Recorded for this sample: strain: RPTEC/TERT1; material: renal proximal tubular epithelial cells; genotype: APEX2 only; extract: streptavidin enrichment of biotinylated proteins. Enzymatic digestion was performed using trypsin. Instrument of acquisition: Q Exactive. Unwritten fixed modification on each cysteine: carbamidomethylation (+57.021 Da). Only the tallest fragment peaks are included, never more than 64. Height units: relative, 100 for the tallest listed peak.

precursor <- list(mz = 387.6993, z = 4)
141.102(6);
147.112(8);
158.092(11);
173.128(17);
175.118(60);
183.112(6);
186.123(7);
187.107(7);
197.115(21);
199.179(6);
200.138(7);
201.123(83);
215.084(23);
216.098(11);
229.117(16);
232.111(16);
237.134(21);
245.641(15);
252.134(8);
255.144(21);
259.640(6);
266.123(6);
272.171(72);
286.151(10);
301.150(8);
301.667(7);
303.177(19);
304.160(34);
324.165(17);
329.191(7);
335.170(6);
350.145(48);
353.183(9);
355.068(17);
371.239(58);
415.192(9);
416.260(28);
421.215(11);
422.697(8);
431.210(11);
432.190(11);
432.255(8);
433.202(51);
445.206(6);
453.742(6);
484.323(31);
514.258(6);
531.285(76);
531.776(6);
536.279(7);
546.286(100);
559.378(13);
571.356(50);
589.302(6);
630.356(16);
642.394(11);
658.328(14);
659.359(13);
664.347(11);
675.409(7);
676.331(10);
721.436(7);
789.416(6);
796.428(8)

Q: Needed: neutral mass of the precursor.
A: The expression (m/z − 1.00728) × 4 evaluates to 1546.768 Da.

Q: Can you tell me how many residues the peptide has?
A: 12 residues.

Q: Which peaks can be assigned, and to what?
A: 175.12 [y1 +R], 304.16 [y2 +E], 433.20 [y3 +E], 546.29 [y4 +L], 796.43 [y6 +HL], 445.21 [b7++], 158.09 [y1-NH3], 286.15 [y2-H2O], 415.19 [y3-H2O], 453.74 [y7-H2O++], 232.11 [a2]

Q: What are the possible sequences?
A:
* CVNIHQHLLEER - very high
Probable co-eluting peptide: VHSPPASLVPR [z=3] - 237.13 [b2], 272.17 [y2], 324.17 [b3], 371.24 [y3], 421.22 [b4], 484.32 [y4], 571.36 [y5], 642.39 [y6]